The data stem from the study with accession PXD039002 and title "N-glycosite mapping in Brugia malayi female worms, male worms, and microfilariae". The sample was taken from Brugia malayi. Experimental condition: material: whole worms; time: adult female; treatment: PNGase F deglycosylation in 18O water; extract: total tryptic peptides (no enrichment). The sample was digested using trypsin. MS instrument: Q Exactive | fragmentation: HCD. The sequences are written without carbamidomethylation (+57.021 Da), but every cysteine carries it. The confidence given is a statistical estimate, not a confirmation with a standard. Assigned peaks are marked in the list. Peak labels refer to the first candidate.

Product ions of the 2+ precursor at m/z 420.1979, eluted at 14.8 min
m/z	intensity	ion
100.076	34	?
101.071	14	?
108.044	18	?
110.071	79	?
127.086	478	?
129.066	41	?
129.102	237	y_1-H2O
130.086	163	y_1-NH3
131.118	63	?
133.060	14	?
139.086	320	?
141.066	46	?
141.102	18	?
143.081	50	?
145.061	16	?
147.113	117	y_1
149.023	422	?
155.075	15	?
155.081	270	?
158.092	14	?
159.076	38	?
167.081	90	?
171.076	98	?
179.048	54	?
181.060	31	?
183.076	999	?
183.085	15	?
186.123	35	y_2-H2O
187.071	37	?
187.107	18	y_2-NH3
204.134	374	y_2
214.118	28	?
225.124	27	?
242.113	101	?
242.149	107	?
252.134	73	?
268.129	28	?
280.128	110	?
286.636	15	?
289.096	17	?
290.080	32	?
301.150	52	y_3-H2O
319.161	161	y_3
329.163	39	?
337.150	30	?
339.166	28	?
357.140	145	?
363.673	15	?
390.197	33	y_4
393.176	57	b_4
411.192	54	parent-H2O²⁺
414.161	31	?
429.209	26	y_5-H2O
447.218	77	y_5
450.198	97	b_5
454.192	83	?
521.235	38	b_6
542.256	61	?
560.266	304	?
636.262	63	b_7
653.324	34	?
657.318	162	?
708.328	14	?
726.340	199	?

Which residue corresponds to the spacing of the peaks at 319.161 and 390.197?
The spacing of 71.036 matches alanine (A), whose residue mass is 71.037.

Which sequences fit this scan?
FASSGADGK
Match confidence: 0.90

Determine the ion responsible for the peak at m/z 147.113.
m/z 147.113 is due to y_1, that is, the last residue (K), charge 1+.